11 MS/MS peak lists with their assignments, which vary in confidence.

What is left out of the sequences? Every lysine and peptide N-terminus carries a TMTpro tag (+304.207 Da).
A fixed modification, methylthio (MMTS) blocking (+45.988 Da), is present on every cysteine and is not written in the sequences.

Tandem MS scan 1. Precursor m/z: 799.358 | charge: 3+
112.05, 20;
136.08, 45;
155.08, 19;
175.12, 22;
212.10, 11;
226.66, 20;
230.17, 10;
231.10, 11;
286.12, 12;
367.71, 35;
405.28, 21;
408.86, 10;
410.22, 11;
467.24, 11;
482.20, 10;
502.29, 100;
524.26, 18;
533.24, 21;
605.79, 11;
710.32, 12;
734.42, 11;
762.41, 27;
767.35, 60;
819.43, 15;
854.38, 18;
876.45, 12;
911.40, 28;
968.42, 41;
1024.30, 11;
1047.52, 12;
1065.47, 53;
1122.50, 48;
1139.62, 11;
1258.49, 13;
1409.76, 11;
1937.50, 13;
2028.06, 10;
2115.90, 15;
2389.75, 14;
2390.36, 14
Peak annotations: {"175.12": "y1", "710.32": "y8", "767.35": "y9", "854.38": "y10", "911.40": "y11", "968.42": "y12", "1065.47": "y13", "533.24": "y13++", "1122.50": "y14", "502.29": "b3-CH4SO", "762.41": "b5-CH4SO", "819.43": "b6-CH4SO", "876.45": "b7-CH4SO", "1047.52": "b9-CH4SO", "155.08": "int(GP)", "212.10": "int(GGP)", "286.12": "int(GGGN)", "136.08": "Y immonium"}
Putative IDs:
#1 M(ox)GGPYGGGNYGPGGSGGSGGYGGR, probability 90%
Calculated monoisotopic mass: 2395.0572 Da; Protein's organism: Homo sapiens

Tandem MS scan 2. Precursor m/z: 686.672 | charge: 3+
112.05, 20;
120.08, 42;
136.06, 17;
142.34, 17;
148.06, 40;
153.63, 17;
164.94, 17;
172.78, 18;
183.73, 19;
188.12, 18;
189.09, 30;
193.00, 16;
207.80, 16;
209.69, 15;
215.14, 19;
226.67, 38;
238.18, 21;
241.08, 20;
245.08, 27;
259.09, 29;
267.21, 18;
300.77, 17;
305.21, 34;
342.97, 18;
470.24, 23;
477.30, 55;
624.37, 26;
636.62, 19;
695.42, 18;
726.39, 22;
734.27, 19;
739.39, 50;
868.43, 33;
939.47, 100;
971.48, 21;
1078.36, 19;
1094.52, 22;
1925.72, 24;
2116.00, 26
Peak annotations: {"148.06": "y1", "477.30": "b2", "624.37": "b3", "739.39": "b4", "868.43": "b5", "939.47": "b6", "259.09": "y2-H2O", "120.08": "F immonium", "305.21": "tag ion"}
Putative IDs:
#1 TAFDEAIAELDTLSEE, probability 90%
Calculated monoisotopic mass: 2057.0013 Da; Protein's organism: Homo sapiens

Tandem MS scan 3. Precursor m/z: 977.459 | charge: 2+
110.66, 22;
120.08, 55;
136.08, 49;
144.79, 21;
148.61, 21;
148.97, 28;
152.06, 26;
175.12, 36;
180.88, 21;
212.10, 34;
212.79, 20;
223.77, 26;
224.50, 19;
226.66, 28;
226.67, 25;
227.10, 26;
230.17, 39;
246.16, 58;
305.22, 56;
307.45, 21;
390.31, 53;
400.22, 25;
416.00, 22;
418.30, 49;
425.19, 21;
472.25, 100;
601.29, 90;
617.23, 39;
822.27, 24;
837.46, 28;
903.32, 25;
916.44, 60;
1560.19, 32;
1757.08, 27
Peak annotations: {"175.12": "y1", "246.16": "y2", "472.25": "y4", "601.29": "y5", "916.44": "y8", "418.30": "b1", "390.31": "a1", "305.22": "tag ion"}
Putative IDs:
#1 LCENLDSLDEPEAR, probability 90%
Calculated monoisotopic mass: 1952.9144 Da; Protein's organism: Homo sapiens

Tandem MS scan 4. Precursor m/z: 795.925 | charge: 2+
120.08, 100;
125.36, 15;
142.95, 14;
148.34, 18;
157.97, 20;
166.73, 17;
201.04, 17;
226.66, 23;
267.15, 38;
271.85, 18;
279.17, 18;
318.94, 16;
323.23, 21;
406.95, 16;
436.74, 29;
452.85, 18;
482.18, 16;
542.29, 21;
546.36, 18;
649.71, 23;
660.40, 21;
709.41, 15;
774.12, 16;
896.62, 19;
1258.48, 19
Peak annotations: {"279.17": "y2", "546.36": "b3", "660.40": "b4", "120.08": "F immonium"}
Putative IDs:
#1 AVANETGAFFFL, probability 65%
#2 something unlisted, probability 35%

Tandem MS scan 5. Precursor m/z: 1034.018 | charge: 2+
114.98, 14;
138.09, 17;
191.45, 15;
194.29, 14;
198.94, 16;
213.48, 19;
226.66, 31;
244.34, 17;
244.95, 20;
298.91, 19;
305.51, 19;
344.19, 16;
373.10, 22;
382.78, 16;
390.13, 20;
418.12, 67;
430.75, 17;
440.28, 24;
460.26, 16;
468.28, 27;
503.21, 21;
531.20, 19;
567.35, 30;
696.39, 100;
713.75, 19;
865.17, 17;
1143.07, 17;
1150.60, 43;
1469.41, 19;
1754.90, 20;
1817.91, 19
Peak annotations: {"468.28": "b1", "567.35": "b2", "696.39": "b3", "1150.60": "b7", "440.28": "a1", "418.12": "int(PCGN)", "531.20": "int(PCGNI)"}
Putative IDs:
#1 YVEPIEDVPCGNIVGL, probability 65%
#2 something unlisted, probability 35%

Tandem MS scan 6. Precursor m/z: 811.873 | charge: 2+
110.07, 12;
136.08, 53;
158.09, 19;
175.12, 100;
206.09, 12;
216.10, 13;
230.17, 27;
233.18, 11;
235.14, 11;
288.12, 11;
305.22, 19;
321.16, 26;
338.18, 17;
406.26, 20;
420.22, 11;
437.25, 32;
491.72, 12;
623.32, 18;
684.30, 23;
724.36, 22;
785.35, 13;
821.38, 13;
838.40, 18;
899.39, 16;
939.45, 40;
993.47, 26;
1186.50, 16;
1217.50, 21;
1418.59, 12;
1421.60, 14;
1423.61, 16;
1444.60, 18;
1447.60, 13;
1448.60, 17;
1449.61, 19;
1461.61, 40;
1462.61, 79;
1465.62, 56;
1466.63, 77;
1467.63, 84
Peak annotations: {"175.12": "y1", "338.18": "y2", "437.25": "y3", "623.32": "y5", "724.36": "y6", "838.40": "y7", "939.45": "y8", "1217.50": "y10", "406.26": "b1", "684.30": "b3", "785.35": "b4", "899.39": "b5", "1186.50": "b8", "158.09": "y1-NH3", "321.16": "y2-NH3", "420.22": "y3-NH3", "821.38": "y7-NH3", "216.10": "int(TN)", "288.12": "int(TGE)", "136.08": "Y immonium", "305.22": "tag ion"}
Putative IDs:
#1 TCETNTGEVYR, probability 99%
Calculated monoisotopic mass: 1621.7401 Da; Protein's organism: Homo sapiens

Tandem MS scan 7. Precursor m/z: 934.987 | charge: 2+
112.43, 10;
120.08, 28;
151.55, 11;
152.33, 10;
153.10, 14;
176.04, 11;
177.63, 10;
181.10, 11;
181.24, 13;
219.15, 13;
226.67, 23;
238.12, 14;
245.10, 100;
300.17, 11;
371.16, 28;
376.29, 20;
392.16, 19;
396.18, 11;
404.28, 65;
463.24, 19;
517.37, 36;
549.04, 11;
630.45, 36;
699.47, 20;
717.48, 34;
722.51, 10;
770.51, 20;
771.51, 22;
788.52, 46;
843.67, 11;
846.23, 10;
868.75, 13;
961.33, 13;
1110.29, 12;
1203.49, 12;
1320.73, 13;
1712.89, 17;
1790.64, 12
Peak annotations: {"404.28": "b1", "517.37": "b2", "630.45": "b3", "717.48": "b4", "788.52": "b5", "699.47": "b4-H2O", "770.51": "b5-H2O", "376.29": "a1", "371.16": "int(PSAD)", "392.16": "int(PM(ox)F)", "120.08": "F immonium"}
Putative IDs:
#1 VIISAPSADAPM(ox)FVM, probability 70%
#2 VIISAPSADAPMFVM(ox), probability 5%
#3 something unlisted, probability 25%
The doubt is over which residue is modified.

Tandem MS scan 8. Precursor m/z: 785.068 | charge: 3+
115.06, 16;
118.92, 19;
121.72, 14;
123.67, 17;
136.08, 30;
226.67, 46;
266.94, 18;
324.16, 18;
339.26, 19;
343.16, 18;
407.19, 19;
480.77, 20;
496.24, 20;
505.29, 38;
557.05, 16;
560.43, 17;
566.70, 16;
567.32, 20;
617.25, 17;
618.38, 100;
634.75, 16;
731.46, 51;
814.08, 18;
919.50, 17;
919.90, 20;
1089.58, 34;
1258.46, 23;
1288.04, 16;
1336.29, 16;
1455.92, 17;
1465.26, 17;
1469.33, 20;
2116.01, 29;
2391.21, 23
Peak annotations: {"505.29": "b2", "618.38": "b3", "731.46": "b4", "1089.58": "b7", "324.16": "int(PPE)", "343.16": "int(LND)", "496.24": "int(PPETA)", "136.08": "Y immonium"}
Putative IDs:
#1 EAILNDEIYCPPETAVLL, probability 60%
#2 something unlisted, probability 40%

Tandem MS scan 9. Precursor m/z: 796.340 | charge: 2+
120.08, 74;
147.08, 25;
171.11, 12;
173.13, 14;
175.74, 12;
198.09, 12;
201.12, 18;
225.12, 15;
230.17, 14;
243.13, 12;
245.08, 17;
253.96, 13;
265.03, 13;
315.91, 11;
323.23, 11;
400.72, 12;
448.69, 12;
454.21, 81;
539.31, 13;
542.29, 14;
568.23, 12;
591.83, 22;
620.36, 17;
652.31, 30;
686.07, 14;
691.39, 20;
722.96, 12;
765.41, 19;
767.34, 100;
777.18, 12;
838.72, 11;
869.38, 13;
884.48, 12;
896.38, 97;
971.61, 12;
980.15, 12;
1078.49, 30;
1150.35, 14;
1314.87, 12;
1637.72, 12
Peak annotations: {"454.21": "b1", "652.31": "b3", "767.34": "b4", "896.38": "b5", "265.03": "y2-NH3", "1078.49": "b7-H2O"}
Putative IDs:
#1 CPTDELSLTNC, probability 60%
#2 something unlisted, probability 40%

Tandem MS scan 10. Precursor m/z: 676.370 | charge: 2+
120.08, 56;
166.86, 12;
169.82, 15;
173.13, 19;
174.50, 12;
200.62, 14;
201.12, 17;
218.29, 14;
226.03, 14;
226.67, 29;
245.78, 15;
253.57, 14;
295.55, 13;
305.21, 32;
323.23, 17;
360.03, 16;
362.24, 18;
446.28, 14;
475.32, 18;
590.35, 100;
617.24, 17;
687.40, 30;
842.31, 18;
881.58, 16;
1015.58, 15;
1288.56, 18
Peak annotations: {"362.24": "b1", "475.32": "b2", "590.35": "b3", "687.40": "b4", "120.08": "F immonium", "305.21": "tag ion"}
Putative IDs:
#1 GIDPFSLDAL, probability 40%
#2 something unlisted, probability 60%

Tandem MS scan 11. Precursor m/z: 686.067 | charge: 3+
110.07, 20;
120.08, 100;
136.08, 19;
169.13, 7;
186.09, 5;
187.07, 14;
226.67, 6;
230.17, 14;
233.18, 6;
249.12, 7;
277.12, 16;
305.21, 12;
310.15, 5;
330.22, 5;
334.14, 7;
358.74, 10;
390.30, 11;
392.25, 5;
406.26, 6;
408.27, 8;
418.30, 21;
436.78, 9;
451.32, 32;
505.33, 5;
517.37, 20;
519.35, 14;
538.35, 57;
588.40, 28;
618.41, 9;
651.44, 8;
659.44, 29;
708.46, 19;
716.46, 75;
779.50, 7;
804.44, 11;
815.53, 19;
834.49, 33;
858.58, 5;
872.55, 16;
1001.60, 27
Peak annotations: {"451.32": "y1", "538.35": "y2", "651.44": "y3", "708.46": "y4", "779.50": "y5", "418.30": "b1", "517.37": "b2", "588.40": "b3", "659.44": "b4", "716.46": "b5", "815.53": "b6", "872.55": "b7", "1001.60": "b8", "390.30": "a1", "187.07": "int(GE)", "249.12": "int(EF-CO)", "277.12": "int(EF)", "334.14": "int(GEF)", "120.08": "F immonium", "305.21": "tag ion"}
Putative IDs:
#1 IVAAGVGEFEAGISK, probability 99%
Calculated monoisotopic mass: 2055.1861 Da

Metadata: This one is from Homo sapiens. Protein digestion was performed with trypsin. Acquired on Orbitrap Exploris 480 with HCD.